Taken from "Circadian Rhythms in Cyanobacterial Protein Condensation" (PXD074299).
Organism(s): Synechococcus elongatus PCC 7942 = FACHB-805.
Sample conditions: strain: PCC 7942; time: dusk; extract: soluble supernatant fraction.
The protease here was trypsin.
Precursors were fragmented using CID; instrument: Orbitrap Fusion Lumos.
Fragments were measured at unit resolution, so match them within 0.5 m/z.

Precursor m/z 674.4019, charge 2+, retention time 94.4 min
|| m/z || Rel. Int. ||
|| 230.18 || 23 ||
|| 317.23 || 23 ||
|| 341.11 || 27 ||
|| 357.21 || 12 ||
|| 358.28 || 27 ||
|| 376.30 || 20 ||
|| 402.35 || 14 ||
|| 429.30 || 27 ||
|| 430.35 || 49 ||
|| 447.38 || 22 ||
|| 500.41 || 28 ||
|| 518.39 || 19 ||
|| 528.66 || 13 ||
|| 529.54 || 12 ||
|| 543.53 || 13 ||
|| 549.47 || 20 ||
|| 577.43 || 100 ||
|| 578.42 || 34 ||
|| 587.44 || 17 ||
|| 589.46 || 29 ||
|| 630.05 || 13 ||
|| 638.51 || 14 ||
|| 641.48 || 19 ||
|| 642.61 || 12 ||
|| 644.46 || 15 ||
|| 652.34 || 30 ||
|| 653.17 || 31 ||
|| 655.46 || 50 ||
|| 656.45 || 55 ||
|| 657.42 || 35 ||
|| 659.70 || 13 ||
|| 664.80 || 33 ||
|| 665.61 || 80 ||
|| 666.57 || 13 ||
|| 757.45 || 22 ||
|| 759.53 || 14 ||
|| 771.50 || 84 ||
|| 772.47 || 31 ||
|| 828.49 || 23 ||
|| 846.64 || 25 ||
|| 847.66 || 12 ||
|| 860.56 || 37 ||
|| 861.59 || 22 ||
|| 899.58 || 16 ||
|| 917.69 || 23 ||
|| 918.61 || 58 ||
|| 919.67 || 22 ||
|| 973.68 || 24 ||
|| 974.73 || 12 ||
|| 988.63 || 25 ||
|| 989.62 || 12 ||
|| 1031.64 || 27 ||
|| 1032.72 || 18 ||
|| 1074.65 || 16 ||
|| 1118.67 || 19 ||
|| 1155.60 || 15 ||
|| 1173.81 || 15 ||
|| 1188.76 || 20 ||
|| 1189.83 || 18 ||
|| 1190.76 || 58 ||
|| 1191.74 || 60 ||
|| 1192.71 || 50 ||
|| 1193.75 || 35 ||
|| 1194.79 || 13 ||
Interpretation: [TMT6plex]-SLFPWLTVR
Match confidence: firm
Theoretical neutral mass: 1346.7913 Da
Share of listed intensity explained: 43%
Cleavages seen: 7 of 8
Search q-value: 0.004
Protein: Bicarbonate transport ATP-binding protein CmpC (cmpC, Q55107)
Taxon: Synechococcus elongatus
Termini: one end was not made by the enzyme
Annotation:
y6 771.50
y7 918.61
y8 1031.64
b1 317.23
b2 430.35
b3 577.43
b5 860.56
b6 973.68
b7 1074.65
b8 1173.81
y3-NH3 358.28
b4-H2O 656.45
a2 402.35
a3 549.47
p-H2O++ 665.61
b3 M+1 578.42
y6 M+1 772.47
b5 M+1 861.59
y7 M+1 919.67
b6 M+1 974.73
y8 M+1 1032.72